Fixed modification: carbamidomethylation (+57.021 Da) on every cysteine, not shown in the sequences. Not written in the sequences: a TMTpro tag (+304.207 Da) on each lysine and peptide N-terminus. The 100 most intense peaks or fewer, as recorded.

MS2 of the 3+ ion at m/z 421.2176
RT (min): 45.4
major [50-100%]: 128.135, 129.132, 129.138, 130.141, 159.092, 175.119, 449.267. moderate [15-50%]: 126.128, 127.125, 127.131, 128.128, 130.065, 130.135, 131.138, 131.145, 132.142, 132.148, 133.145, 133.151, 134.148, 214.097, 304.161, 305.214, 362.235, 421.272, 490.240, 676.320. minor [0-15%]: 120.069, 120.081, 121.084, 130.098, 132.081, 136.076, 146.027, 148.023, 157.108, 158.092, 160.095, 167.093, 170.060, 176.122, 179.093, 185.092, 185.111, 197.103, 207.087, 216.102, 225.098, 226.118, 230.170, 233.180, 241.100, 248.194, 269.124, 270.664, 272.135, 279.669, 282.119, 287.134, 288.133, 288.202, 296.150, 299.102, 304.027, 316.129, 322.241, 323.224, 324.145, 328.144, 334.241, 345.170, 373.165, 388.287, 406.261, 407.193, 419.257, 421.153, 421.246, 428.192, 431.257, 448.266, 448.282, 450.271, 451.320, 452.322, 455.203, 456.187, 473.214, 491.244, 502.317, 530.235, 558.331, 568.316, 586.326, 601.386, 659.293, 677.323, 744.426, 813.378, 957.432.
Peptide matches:
1. GSHWWER: 99%
PTMs: only the fixed ones
Formula: C52[13C]7H81N15[15N]2O14
Theoretical neutral mass: 1260.6324 Da
Precursor mass error: -1.2 ppm
Share of listed intensity explained: 79%
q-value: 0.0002
Source protein: Very-long-chain (3R)-3-hydroxyacyl-CoA dehydratase (Hacd3, A6J5D7)
Protein positions: 86-92
Observed mass: 1260.631 Da
Order not fixed by the main ion series: none
Peak identities: 175.12 is y1 | 304.16 is y2 | 490.24 is y3 | 676.32 is y4 | 813.38 is y5 | 407.19 is y5 2+ | 362.24 is b1 | 449.27 is b2 | 586.33 is b3 | 157.11 is y1-H2O | 158.09 is y1-NH3 | 287.13 is y2-NH3 | 473.21 is y3-NH3 | 659.29 is y4-NH3 | 431.26 is b2-H2O | 568.32 is b3-H2O | 334.24 is a1 | 558.33 is a3 | 197.10 is SH-CO internal | 207.09 is SH-H2O internal | 225.10 is SH internal | 288.13 is WE-CO internal | 296.15 is HW-CO internal | 316.13 is WE internal | 324.15 is HW internal | 345.17 is WW-CO internal | 373.17 is WW internal | 159.09 is Imm-W | 305.21 is tag ion | 126.13 is reporter ion | 127.13 is reporter ion | 127.13 is reporter ion | 128.13 is reporter ion | 128.14 is reporter ion | 129.13 is reporter ion | 129.14 is reporter ion | 130.14 is reporter ion | 130.14 is reporter ion | 131.14 is reporter ion | 131.15 is reporter ion | 132.14 is reporter ion | 132.15 is reporter ion | 133.15 is reporter ion | 133.15 is reporter ion | 134.15 is reporter ion | 160.10 is Imm-W iso1 | 176.12 is y1 iso1 | 450.27 is b2 iso1 | 491.24 is y3 iso1 | 677.32 is y4 iso1

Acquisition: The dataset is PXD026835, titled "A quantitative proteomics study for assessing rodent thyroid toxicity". The biological material was derived from Rattus norvegicus. Experimental condition: strain: Wistar (RjHan:WI), male; material: liver; fraction: 2. Proteolysis was carried out with trypsin. Acquisition details: instrument Q Exactive HF, fragmentation HCD.